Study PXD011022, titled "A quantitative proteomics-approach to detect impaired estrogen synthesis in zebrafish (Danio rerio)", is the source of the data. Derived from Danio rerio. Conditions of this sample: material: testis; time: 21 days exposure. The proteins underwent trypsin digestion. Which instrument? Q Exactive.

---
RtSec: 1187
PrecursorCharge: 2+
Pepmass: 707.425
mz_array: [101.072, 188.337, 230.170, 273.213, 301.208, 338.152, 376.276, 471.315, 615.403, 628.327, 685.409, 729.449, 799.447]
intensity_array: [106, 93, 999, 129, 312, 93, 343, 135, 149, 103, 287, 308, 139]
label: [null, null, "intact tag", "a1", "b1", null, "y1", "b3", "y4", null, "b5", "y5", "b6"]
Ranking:
1. (tmt)-AIGVDNPAAK(tmt) (confidence 99%)
Calculated monoisotopic mass: 1412.8393 Da; Bond coverage: 5 of 9; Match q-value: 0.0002; Residues the ladder does not order: I2-G3, V4-D5, P7-A9